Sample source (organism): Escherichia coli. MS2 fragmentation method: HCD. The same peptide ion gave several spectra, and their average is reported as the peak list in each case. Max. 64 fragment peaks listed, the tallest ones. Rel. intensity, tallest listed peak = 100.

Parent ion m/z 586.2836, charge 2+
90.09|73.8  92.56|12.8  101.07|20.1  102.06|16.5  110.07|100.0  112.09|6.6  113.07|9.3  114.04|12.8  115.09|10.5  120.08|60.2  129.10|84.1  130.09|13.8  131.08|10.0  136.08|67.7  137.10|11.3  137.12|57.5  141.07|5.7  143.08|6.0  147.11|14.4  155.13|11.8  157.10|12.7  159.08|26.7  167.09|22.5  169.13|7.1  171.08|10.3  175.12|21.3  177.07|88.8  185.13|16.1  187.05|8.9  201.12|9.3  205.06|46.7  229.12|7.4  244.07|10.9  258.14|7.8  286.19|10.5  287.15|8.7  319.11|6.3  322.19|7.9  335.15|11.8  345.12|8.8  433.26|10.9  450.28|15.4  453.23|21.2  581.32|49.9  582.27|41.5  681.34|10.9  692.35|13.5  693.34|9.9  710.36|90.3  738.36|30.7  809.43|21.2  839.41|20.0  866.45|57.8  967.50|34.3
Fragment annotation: imm. E at 102.06; imm. R-NH3 at 112.09; imm. F at 120.08; y1-H2O+ at 129.10; y1-NH3+ at 130.09; int TG-CO at 131.08; int TG-H2O at 141.07; y1+ at 147.11; int GV at 157.10; int TG at 159.08; a2+ at 177.07; b2-H2O+ at 187.05; int VE-CO at 201.12; b2+ at 205.06; int VE at 229.12; int TGV at 258.14; y2-NH3+ at 286.19; b4-H2O+ at 345.12; y3-NH3+ at 433.26; y3+ at 450.28; y4+ at 581.32; y5-H2O+ at 692.35; y5-NH3+ at 693.34; y5+ at 710.36; y6+ at 809.43; y7+ at 866.45; y8+ at 967.50
Candidate sequences:
1. TCTGVEMFRK	99%
Mods: none; Formula: C49H82N14O15S2; Calculated mass: 1170.5525 Da; Backbone bonds with an ion: 7 of 9; Order not shown by the fragments: T1-C2, F8-R9